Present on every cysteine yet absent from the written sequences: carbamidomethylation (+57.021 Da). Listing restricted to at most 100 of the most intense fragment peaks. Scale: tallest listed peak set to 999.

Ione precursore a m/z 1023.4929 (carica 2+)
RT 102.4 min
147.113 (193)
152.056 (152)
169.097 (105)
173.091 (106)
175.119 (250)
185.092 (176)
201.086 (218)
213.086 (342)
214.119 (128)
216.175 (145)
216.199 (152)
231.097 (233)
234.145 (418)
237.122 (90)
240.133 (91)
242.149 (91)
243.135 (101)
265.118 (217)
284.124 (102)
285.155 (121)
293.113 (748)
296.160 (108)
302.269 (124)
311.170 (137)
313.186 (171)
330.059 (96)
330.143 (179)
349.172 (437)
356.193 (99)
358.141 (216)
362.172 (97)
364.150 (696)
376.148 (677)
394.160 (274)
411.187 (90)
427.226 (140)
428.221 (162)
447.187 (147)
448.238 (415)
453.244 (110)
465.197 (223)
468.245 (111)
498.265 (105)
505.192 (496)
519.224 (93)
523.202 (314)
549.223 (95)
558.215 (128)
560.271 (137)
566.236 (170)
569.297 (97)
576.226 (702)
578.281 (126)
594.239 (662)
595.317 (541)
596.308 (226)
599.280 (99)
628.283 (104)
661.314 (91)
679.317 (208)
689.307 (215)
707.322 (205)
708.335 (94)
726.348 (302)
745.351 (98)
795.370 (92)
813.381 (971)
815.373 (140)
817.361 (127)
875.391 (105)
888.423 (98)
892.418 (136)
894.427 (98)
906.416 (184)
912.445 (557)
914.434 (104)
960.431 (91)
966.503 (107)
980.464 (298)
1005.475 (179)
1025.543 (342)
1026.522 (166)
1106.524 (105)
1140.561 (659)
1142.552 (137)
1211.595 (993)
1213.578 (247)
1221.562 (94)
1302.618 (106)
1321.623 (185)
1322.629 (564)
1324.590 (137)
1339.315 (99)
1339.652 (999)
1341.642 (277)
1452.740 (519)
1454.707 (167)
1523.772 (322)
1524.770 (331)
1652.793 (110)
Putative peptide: ETYEAIQADIVSMFVDSK (prob. 99%)
Chemical formula: C90H140N20O32S; Theoretical neutral mass: 2044.9663 Da; Error: +2.4 ppm; Taxon: Ectocarpus siliculosus; Neutral mass: 2044.971 Da
Fragment assignments: y12 = 1339.652 | y11 = 1211.595 | y7 = 813.381 | int. YE = 293.113 | b5-H2O = 576.226 | int. YEA = 364.150 | b3-H2O = 376.148 | b5 = 594.239 | y10 = 1140.561 | y12-NH3 = 1322.629 | y8 = 912.445 | y13 = 1452.740 | b4-H2O = 505.192 | y3 = 349.172 | y2 = 234.145 | y4 = 448.238 | b2-H2O = 213.086 | y14 isotope = 1524.770 | y14 = 1523.772 | b4 = 523.202 | y6 = 726.348 | b3 = 394.160 | b2 = 231.097 | int. TYEA = 465.197 | int. EA = 201.086 | int. TY = 265.118 | b6-H2O = 689.307 | b6 = 707.322 | y1 = 147.113 | b8 = 906.416 | int. AIQ = 313.186 | y5-NH3 = 578.281 | b12-H2O = 1302.618 | int. EA-CO = 173.091 | int. FVD = 362.172 | y6-H2O = 708.335 | y7-H2O = 795.370 | int. IQ = 242.149 | int. TY-CO = 237.122

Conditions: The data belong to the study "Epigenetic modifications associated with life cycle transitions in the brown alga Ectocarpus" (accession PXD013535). Sample source (organism): Ectocarpus siliculosus. Sample conditions: strain: Ec32; material: histones from isolated nuclei; extract: acid-extracted histones, SDS-PAGE gel band, protease digest. For digestion, trypsin was used. Instrument = Q Exactive HF-X; fragmentation = HCD.